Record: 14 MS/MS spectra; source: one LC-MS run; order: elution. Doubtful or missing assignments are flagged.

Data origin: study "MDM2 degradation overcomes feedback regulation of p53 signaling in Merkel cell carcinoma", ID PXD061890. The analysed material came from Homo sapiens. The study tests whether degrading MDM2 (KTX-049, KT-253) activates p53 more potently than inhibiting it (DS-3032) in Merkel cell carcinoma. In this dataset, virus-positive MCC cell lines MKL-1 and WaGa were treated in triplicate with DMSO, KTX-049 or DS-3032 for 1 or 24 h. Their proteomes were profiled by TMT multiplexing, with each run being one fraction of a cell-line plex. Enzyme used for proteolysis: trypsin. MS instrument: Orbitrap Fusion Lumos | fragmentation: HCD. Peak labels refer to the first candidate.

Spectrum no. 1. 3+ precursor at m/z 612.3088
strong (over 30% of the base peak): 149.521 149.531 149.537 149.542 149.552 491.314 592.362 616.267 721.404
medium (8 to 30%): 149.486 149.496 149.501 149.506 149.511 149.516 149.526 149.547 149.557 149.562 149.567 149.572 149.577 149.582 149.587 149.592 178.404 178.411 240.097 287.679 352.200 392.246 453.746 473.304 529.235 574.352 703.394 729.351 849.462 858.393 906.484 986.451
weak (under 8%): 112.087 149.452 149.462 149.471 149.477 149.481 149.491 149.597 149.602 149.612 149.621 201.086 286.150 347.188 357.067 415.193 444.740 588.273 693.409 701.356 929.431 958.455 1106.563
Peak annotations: {"y2 +E[Dehydrated]R": 286.150, "y3 +E": 415.193, "y4 +N": 529.235, "y5 +S": 616.267, "y6 +L": 729.351, "y7 +E": 858.393, "y8 +A": 929.431, "y9 +G": 986.451, "b1 +[TMTpro]-S": 392.246, "b2 +V": 491.314, "b3 +T": 592.362, "b4 +E": 721.404, "b5 +Q": 849.462, "b6 +G": 906.484, "b8 +AE": 1106.563, "b2-18": 473.304, "b3-18": 574.352, "b4-18": 703.394, "a4": 693.409, "immonium R-17": 112.087}
Best candidate: [TMTpro]-SVTEQGAELSNEE[Dehydrated]R
Confidence: moderate, 70%
Could also be: [TMTpro]-SVTEQGAELSNE[Dehydrated]ER (very weak, 15%); none of these (very weak, 15%)
Localization is not certain.
Measured neutral mass: 1833.905 Da

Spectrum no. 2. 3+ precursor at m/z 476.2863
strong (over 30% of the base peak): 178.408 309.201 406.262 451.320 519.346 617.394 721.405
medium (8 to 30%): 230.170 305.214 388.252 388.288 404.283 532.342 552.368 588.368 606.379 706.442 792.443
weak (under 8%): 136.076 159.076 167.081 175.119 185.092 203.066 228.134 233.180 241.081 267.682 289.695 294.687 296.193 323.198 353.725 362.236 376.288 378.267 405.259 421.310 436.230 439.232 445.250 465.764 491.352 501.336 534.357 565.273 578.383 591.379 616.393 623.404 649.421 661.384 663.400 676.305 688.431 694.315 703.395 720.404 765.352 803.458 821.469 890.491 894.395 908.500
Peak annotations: {"y1 +K[TMTpro]": 451.320, "y2 +T": 552.368, "y4 +AT[Dehydrated]": 706.442, "y4(2+)": 353.725, "y5 +D": 821.469, "y6 +S": 908.500, "b1 +[TMTpro]-T": 406.262, "b2 +L": 519.346, "b3 +S": 606.379, "b4 +D": 721.405, "b5 +A": 792.443, "y2-18": 534.357, "y2-18(2+)": 267.682, "y3-18": 617.394, "y3-18(2+)": 309.201, "y4-18": 688.431, "y5-18": 803.458, "y6-18": 890.491, "b2-18": 501.336, "b3-18": 588.368, "b4-18": 703.395, "a1": 378.267, "a2": 491.352, "a3": 578.383, "int T[Dehydrated]T-18": 167.081, "int T[Dehydrated]T": 185.092, "int SD": 203.066, "whole tag": 305.214}
Best candidate: [TMTpro]-TLSDAT[Dehydrated]TK[TMTpro]
Confidence: strong, 85%
Could also be: [TMTpro]-TLSDATT[Dehydrated]K[TMTpro] (very weak, 5%)
Localization is not certain.
Calculated mass: 1425.8324 Da | Measured neutral mass: 1425.837 Da | Order taken from the database: none

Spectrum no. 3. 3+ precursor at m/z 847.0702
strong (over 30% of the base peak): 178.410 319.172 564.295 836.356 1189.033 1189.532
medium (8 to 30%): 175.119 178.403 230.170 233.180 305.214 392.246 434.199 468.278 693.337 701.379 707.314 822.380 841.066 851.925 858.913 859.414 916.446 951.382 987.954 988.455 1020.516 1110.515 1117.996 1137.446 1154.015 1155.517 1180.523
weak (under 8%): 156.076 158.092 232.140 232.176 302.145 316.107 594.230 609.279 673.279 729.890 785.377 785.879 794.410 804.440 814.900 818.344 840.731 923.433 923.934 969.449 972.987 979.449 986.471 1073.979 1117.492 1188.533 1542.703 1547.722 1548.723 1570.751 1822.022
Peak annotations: {"y1 +R": 175.119, "y2 +G": 232.140, "y3 +S": 319.172, "y4 +D": 434.199, "y5 +C[Carbamidomethyl]": 594.230, "y6 +L": 707.314, "y7 +E": 836.356, "y8 +D": 951.382, "y10 +GE": 1137.446, "y11(2+) +K[TMTpro]": 785.377, "y12(2+) +F": 858.913, "y13(2+) +E": 923.433, "y14(2+) +E": 987.954, "y16(2+) +GD": 1073.979, "b1 +[TMTpro]-S": 392.246, "b3 +GD": 564.295, "b4 +E": 693.337, "b5 +E": 822.380, "b6 +F": 969.449, "b7(2+) +K[TMTpro]": 701.379, "b8(2+) +G": 729.890, "b9(2+) +E": 794.410, "b10(2+) +D": 851.925, "b11(2+) +E": 916.446, "b12(2+) +L": 972.987, "b14(2+) +C[Carbamidomethyl]D": 1110.515, "y1-17": 158.092, "y3-17": 302.145, "y7-18": 818.344, "y14-17(2+)": 979.449, "p-18(3+)": 840.731, "p-17(3+)": 841.066, "whole tag": 305.214, "y11(2+) 13C": 785.879, "y12(2+) 13C": 859.414, "y13(2+) 13C": 923.934, "y14(2+) 13C": 988.455}
Best candidate: [TMTpro]-SGDEEFK[TMTpro]GEDELC[Carbamidomethyl]DSGR with an M+1 precursor
Confidence: very strong, 99%
Could also be: nothing close
Calculated mass: 2537.1837 Da | Measured neutral mass: 2538.189 Da (M+1 peak) | Order taken from the database: G2-D3

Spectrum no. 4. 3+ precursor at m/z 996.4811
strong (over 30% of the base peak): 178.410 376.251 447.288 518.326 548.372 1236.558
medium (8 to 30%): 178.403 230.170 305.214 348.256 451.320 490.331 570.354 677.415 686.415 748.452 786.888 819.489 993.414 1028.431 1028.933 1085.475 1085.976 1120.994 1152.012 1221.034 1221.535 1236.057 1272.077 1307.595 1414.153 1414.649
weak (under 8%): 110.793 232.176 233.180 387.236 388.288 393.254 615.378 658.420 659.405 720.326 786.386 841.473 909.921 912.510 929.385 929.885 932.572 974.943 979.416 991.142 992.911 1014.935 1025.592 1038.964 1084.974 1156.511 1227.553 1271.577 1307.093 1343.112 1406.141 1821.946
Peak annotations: {"y1 +K[TMTpro]": 451.320, "y2 +P": 548.372, "y3 +E": 677.415, "y4 +A": 748.452, "y5 +A": 819.489, "y6 +L": 932.572, "y11(2+)": 786.386, "b1 +[TMTpro]-A": 376.251, "b2 +A": 447.288, "b3 +A": 518.326, "b4 +P": 615.378, "b5 +A": 686.415, "b7 +PE": 912.510, "y3-18": 659.405, "a1": 348.256, "a3": 490.331, "a5": 658.420, "whole tag": 305.214}
Best candidate: [TMTpro]-AAAPAPEEEMDEC[Carbamidomethyl]EQALAAEPK[TMTpro] plus a sodium ion in place of a proton (+21.982 Da), site not determined
Confidence: strong, 90%
Could also be: nothing close
Measured neutral mass: 2986.421 Da

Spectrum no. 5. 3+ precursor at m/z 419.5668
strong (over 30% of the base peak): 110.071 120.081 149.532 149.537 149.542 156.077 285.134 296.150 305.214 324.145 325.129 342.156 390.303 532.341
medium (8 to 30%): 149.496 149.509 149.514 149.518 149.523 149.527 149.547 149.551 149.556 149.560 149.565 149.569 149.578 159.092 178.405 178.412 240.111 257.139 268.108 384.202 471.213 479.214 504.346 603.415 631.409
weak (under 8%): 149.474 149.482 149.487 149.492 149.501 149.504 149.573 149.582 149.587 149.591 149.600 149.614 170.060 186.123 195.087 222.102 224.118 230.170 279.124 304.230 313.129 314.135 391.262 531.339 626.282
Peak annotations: {"y1 +H": 156.077, "y2 +W": 342.156, "y3 +H": 479.214, "y3(2+)": 240.111, "y4 +F": 626.282, "b2 +[TMTpro]-LN": 532.341, "b3 +V": 631.409, "y2-18": 324.145, "a1": 390.303, "a2": 504.346, "a3": 603.415, "int VFH": 384.202, "int FHW": 471.213, "immonium H": 110.071, "immonium F": 120.081, "immonium W": 159.092, "whole tag": 305.214}
Best candidate: [TMTpro]-LNVFHWH
Confidence: strong, 95%
Could also be: nothing close
Calculated mass: 1255.6787 Da | Measured neutral mass: 1255.679 Da | Order taken from the database: L1-N2

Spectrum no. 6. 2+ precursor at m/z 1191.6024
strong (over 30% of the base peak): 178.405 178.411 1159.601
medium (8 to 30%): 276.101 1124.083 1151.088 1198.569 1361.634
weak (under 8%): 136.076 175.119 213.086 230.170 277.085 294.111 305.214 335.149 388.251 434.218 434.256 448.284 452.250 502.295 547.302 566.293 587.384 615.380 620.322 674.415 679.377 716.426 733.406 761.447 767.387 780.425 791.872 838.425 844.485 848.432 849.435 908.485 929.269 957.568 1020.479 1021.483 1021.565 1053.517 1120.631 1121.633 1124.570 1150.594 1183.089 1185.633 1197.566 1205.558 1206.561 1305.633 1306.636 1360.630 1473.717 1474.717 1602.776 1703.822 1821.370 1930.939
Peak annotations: {"y1 +R": 175.119, "y2 +C[Carbamidomethyl]": 335.149, "y3 +V": 434.218, "y4 +I": 547.302, "y6 +GY": 767.387, "y7 +A": 838.425, "y9 +NT": 1053.517, "y11 +GS": 1197.566, "y12 +Y": 1360.630, "y13 +L": 1473.717, "b1 +[TMTpro]-M[Oxidation]": 452.250, "b2 +N": 566.293, "b3 +L": 679.377, "b4 +T": 780.425, "b5 +Q": 908.485, "b6 +L": 1021.565, "b2-64": 502.295, "b3-64": 615.380, "b4-64": 716.426, "b5-64": 844.485, "b6-64": 957.568, "b7-64": 1120.631, "b15-17": 1930.939, "immonium Y": 136.076, "whole tag": 305.214, "b7-64 13C": 1121.633, "y11 13C": 1198.569, "y12 13C": 1361.634, "y13 13C": 1474.717}
Best candidate: [TMTpro]-M[Oxidation]NLTQLYGSNTAGYIVC[Carbamidomethyl]R with an M+1 precursor
Confidence: strong, 90%
Could also be: nothing close
Calculated mass: 2380.1840 Da | Measured neutral mass: 2381.190 Da (M+1 peak) | Order taken from the database: G8-S9, N10-T11, G13-Y14

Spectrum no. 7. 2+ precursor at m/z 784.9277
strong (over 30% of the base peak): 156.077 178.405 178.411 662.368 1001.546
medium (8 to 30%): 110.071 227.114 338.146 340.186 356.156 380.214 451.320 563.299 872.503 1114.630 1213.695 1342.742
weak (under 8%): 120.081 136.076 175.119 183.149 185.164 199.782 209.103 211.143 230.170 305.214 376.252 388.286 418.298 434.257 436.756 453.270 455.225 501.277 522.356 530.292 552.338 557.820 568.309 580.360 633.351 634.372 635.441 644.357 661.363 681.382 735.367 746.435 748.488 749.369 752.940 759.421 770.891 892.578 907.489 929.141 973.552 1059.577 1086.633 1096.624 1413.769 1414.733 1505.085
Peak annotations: {"y1 +H": 156.077, "y2 +A": 227.114, "y3 +E": 356.156, "y4 +V": 455.225, "y5 +L": 568.309, "y8 +PLE": 907.489, "b1 +[TMTpro]-E": 434.257, "b2 +E": 563.299, "b3 +V": 662.368, "b4 +P": 759.421, "b5 +L": 872.503, "b6 +E": 1001.546, "b7 +L": 1114.630, "b8 +V": 1213.695, "b9 +E": 1342.742, "b10 +A": 1413.769, "y2-18": 209.103, "y3-18": 338.146, "b3-18": 644.357, "b7-18": 1096.624, "a3": 634.372, "a6": 973.552, "a7": 1086.633, "int PL-28": 183.149, "int PL": 211.143, "int PLE": 340.186, "int PLEL": 453.270, "int PLELV": 552.338, "int PLELVE": 681.382, "immonium H": 110.071, "whole tag": 305.214}
Best candidate: [TMTpro]-EEVPLELVEAH
Confidence: very strong, 99%
Could also be: nothing close
Calculated mass: 1567.8418 Da | Measured neutral mass: 1567.841 Da | Order taken from the database: none

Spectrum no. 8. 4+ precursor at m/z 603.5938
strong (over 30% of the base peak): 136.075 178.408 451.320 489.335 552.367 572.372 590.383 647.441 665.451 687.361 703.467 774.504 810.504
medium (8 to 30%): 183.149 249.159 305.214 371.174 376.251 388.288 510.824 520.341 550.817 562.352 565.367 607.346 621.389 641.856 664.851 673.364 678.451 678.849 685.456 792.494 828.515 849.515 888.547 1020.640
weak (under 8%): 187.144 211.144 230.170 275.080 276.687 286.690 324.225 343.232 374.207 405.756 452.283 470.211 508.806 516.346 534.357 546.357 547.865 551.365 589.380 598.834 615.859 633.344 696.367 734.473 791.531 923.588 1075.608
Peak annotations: none made
Best candidate: none found
Measured neutral mass: 2410.346 Da

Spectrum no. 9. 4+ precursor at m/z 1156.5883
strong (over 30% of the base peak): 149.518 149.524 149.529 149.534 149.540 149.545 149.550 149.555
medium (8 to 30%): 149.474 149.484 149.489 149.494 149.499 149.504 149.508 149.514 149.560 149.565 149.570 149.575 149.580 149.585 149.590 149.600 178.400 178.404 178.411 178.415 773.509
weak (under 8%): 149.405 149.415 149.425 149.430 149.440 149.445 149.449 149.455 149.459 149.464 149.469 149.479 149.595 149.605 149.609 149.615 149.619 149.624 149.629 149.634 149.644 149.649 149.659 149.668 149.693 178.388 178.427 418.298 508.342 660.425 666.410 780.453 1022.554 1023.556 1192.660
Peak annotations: {"y2 +GK[TMTpro]": 508.342, "y4 +GT": 666.410, "y5 +N": 780.453, "y7 +NQ": 1022.554, "y9 +GI": 1192.660, "b1 +[TMTpro]-I": 418.298, "b3 +LE": 660.425, "b4 +I": 773.509, "y7 13C": 1023.556}
Best candidate: [TMTpro]-ILEIPGPGDN[Deamidated]QHFGDLHQTELGPSGAGC[Carbamidomethyl]QVGINQNGTGK[TMTpro] with an M+1 precursor
Confidence: very weak, 30%
Could also be: [TMTpro]-ILEIPGPGDNQHFGDLHQTELGPSGAGC[Carbamidomethyl]QVGINQNGTGK[TMTpro] with an M+2 precursor (very weak, 10%); [TMTpro]-ILEIPGPGDNQ[Deamidated]HFGDLHQTELGPSGAGC[Carbamidomethyl]QVGINQNGTGK[TMTpro] with an M+1 precursor (very weak, 5%); [TMTpro]-ILEIPGPGDNQHFGDLHQ[Deamidated]TELGPSGAGC[Carbamidomethyl]QVGINQNGTGK[TMTpro] with an M+1 precursor (very weak, 5%); none of these (weak, 50%)
The 1 Da shift has two readings: isotope or deamidation.
Measured neutral mass: 4622.324 Da (M+1 peak)

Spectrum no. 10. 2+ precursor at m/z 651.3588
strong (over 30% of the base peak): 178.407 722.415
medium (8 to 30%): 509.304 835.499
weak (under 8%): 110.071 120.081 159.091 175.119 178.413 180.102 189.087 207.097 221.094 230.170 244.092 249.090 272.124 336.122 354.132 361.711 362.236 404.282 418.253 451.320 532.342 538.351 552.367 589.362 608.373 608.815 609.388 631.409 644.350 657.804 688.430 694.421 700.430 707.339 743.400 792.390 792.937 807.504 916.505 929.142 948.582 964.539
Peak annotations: {"y2 +TS": 207.097, "y3 +M[Oxidation]": 354.132, "b1 +[TMTpro]-G": 362.236, "b2 +F": 509.304, "b3 +V": 608.373, "b4 +N": 722.415, "b5 +I": 835.499, "b6 +L": 948.582, "y2-18": 189.087, "y3-18": 336.122, "a4": 694.421, "a5": 807.504, "immonium F": 120.081}
Best candidate: [TMTpro]-GFVNILM[Oxidation]TS
Confidence: very strong, 99%
Could also be: nothing close
Calculated mass: 1300.7022 Da | Measured neutral mass: 1300.703 Da | Order taken from the database: T8-S9

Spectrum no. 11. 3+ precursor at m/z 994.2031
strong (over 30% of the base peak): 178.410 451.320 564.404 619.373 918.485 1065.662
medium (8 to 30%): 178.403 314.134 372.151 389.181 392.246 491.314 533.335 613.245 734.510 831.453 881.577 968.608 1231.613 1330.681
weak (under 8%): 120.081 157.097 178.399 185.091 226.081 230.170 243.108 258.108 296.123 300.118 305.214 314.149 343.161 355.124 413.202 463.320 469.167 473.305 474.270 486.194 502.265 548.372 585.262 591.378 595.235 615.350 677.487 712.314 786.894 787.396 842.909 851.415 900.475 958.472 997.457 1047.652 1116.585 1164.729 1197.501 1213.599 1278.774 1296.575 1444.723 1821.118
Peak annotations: {"y1 +K[TMTpro]": 451.320, "y2 +L": 564.404, "y3 +I": 677.487, "y4 +G": 734.510, "y5 +F": 881.577, "y6 +S": 968.608, "y7 +P": 1065.662, "y7(2+)": 533.335, "y8 +V": 1164.729, "y9 +N": 1278.774, "b1 +[TMTpro]-S": 392.246, "b2 +V": 491.314, "b3 +Q": 619.373, "b5 +PD": 831.453, "b6 +S": 918.485, "b8 +PT": 1116.585, "b9 +D": 1231.613, "b10 +V": 1330.681, "b11 +N": 1444.723, "y7-18": 1047.652, "b2-18": 473.305, "b6-18": 900.475, "b9-18": 1213.599, "a2": 463.320, "a3": 591.378, "int SP-28": 157.097, "int SP": 185.091, "int NQ": 243.108, "int QE": 258.108, "int PTD-18": 296.123, "int PDS": 300.118, "int PTD": 314.134, "int ENV": 343.161, "int NQE": 372.151, "int PSFG": 389.181, "int PTDV": 413.202, "int NQEN": 486.194, "int PSFGI": 502.265, "int PDSPTD": 613.245, "int PSFGIL": 615.350, "immonium F": 120.081, "whole tag": 305.214}
Best candidate: [TMTpro]-SVQPDSPTDVNQENVPSFGILK[TMTpro] with an M+1 precursor
Confidence: very strong, 99%
Could also be: nothing close
Calculated mass: 2978.5846 Da | Measured neutral mass: 2979.587 Da (M+1 peak) | Order taken from the database: P4-D5, P7-T8, Q12-E13

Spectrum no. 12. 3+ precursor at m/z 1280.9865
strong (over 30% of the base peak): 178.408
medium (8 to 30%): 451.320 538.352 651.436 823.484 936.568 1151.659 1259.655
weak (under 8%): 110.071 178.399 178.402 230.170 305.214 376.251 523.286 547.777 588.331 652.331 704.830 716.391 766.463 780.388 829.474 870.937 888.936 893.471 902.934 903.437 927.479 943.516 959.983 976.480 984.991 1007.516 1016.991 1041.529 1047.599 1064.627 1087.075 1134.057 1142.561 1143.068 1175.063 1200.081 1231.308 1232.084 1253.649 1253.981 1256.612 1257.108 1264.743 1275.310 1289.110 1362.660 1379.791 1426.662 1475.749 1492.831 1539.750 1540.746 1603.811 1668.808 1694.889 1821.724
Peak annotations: {"y1 +K[TMTpro]": 451.320, "y2 +S": 538.352, "y3 +L": 651.436, "y4 +D": 766.463, "y5 +G": 823.484, "y6 +I": 936.568, "y7 +Q": 1064.627, "y8 +S": 1151.659, "y9 +I": 1264.743, "y11 +NN": 1492.831, "y13 +SD": 1694.889, "y17(2+)": 1087.075, "b1 +[TMTpro]-A": 376.251, "b2 +M[Oxidation]": 523.286, "b3 +E": 652.331, "b4 +Q": 780.388, "b5 +I": 893.471, "b6 +N": 1007.516, "b10": 1426.662, "b11 +L": 1539.750, "b13(2+) +QH": 902.934, "b15(2+) +LD": 1016.991, "y7-17": 1047.599, "b3-64": 588.331, "b4-64": 716.391, "b5-64": 829.474, "b6-64": 943.516, "b10-64": 1362.660, "b11-64": 1475.749, "b12-64": 1603.811, "immonium H": 110.071, "whole tag": 305.214, "b13(2+) 13C": 903.437, "b11 13C": 1540.746}
Best candidate: [TMTpro]-AM[Oxidation]EQINSC[Carbamidomethyl]TALQHLDLSDNNISQIGDLSK[TMTpro] with an M+1 precursor
Confidence: very strong, 98%
Could also be: nothing close
Calculated mass: 3838.9326 Da | Measured neutral mass: 3839.938 Da (M+1 peak) | Order taken from the database: S7-A10, L14-D15, S17-D18

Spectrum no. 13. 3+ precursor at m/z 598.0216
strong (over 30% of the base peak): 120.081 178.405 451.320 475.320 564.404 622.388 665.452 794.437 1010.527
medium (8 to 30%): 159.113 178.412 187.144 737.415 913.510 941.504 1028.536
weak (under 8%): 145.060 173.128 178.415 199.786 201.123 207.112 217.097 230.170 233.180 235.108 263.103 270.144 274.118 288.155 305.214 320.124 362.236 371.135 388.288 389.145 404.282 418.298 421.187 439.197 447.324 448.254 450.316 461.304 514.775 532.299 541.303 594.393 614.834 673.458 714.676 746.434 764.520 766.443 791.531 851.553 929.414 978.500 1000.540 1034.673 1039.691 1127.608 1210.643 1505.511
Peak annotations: {"y1 +K[TMTpro]": 451.320, "y2 +L": 564.404, "y3 +T": 665.452, "y4 +V": 764.520, "y5 +S": 851.553, "b1 +[TMTpro]-G": 362.236, "b2 +I": 475.320, "b3 +F": 622.388, "b4 +N[Deamidated]": 737.415, "b5 +G": 794.437, "b6 +F": 941.504, "b7 +S": 1028.536, "b8 +V": 1127.608, "b7-18": 1010.527, "b9-18": 1210.643, "a2": 447.324, "a3": 594.393, "a5": 766.443, "a6": 913.510, "a7": 1000.540, "int VT-28": 173.128, "int VT": 201.123, "int FS-28": 207.112, "int FS-18": 217.097, "int FS": 235.108, "int FN[Deamidated]": 263.103, "int SVT-18": 270.144, "int SVT": 288.155, "int FN[Deamidated]G": 320.124, "immonium F": 120.081, "whole tag": 305.214}
Best candidate: [TMTpro]-GIFN[Deamidated]GFSVTLK[TMTpro]
Confidence: very strong, 99%
Could also be: nothing close
Calculated mass: 1791.0428 Da | Measured neutral mass: 1791.043 Da | Order taken from the database: none

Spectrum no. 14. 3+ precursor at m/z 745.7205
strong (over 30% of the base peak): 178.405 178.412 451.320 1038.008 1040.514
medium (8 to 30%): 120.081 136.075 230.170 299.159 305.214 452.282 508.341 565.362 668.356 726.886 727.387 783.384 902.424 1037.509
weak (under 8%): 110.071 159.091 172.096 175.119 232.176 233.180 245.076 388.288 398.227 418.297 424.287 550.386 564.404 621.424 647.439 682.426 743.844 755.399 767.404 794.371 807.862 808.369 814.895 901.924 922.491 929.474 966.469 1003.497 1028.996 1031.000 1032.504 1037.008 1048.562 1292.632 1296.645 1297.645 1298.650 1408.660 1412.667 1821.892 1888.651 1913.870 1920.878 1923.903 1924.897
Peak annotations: {"y1 +K[TMTpro]": 451.320, "y2 +G": 508.341, "y3 +L": 621.424, "y6 +FE[Cation:Na]E": 1048.562, "y9(2+) +YQL": 726.886, "b1 +[TMTpro]-F": 452.282, "b3 +TD": 668.356, "b4 +D": 783.384, "a1": 424.287, "immonium F": 120.081, "immonium Y": 136.075, "whole tag": 305.214, "y9(2+) 13C": 727.387}
Best candidate: [TMTpro]-FTDDYQLFEELGK[TMTpro] and a sodium ion in place of a proton (+21.982 Da), position not fixed by the fragments
Confidence: strong, 90%
Could also be: nothing close
Measured neutral mass: 2234.140 Da